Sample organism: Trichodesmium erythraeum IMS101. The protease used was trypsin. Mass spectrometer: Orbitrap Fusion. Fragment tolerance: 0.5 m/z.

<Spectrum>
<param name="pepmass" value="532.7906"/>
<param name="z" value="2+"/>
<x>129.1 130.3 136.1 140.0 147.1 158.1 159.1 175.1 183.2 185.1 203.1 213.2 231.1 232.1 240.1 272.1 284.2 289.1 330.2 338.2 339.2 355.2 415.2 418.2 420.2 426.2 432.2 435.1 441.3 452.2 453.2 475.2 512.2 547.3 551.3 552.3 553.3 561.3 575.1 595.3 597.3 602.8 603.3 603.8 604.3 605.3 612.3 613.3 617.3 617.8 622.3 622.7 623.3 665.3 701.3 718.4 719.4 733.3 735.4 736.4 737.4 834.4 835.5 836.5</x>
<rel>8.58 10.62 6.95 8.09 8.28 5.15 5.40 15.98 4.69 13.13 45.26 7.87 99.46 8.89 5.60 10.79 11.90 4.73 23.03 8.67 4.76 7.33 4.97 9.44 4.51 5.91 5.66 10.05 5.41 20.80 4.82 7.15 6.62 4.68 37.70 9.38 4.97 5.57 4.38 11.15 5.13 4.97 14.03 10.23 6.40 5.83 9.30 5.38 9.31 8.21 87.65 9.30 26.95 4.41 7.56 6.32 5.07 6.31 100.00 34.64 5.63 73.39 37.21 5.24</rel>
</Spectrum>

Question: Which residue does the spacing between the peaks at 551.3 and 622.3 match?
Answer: Gap 71.0: alanine (A), residue mass 71.0.

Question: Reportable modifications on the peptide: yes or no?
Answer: None to report.

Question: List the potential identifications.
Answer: {"TEVLAVYNR": "99%"}

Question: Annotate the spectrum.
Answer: 136.1 is imm(Y); 158.1 is y1-NH3; 175.1 is y1; 203.1 is a2; 213.2 is b2-H2O; 231.1 is b2; 272.1 is y2-NH3; 289.1 is y2; 330.2 is b3; 435.1 is y3-NH3; 452.2 is y3; 453.2 is y3 iso1; 551.3 is y4; 552.3 is y4 iso1; 595.3 is b6-H2O; 622.3 is y5; 718.4 is y6-NH3; 735.4 is y6; 736.4 is y6 iso1; 834.4 is y7; 835.5 is y7 iso1

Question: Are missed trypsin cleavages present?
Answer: None.

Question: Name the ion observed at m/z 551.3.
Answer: The peak at m/z 551.3 is y4: the last 4 residues (VYNR), charge 1+.